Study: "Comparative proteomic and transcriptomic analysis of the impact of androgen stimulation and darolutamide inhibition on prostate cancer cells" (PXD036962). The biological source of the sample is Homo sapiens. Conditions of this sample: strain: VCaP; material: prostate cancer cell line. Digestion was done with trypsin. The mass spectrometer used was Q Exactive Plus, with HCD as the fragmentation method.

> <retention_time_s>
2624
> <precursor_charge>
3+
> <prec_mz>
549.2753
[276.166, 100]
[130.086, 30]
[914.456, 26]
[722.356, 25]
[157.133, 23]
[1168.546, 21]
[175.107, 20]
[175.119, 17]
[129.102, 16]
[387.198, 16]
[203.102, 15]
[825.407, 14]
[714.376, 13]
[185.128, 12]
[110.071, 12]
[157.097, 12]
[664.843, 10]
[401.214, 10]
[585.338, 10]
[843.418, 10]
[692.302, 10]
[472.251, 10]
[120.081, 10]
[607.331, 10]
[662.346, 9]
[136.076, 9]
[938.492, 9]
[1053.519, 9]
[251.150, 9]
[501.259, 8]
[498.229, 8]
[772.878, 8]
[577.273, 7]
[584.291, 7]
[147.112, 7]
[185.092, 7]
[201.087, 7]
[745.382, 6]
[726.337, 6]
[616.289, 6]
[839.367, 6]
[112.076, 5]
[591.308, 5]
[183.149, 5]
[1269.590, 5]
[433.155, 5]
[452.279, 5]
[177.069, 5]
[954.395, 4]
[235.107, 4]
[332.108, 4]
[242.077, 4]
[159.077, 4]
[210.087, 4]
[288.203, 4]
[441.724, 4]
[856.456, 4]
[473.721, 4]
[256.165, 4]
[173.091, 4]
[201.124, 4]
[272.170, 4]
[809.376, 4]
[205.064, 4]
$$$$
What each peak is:
y_1 175.119
y_2 276.166
y_6^2+ 387.198
y_8^2+ 501.259
y_10^2+ 607.331
y_11^2+ 664.843
y_12^2+ 722.356
y_13^2+ 772.878
b_2 203.102
b_4 433.155
b_2-H2O 185.092
a_2 175.107
int(TDD) 332.108
int(DRPE) 498.229
Peptide matches:
* TTDDIVLDRPEDTR [99%]
Mods: none; Chemical formula: C67H112N20O28; Precursor mass error: +5.2 ppm; Share of listed intensity explained: 38%; Bonds covered: 8 of 13; Observed mass: 1644.804 Da
Probable co-eluting peptide: AIAEELAPER (2+), giving b_2 185.128, b_3 256.165, y_3 401.214, y_4 472.251, y_5 585.338, y_6 714.376, y_7 843.418, y_8 914.456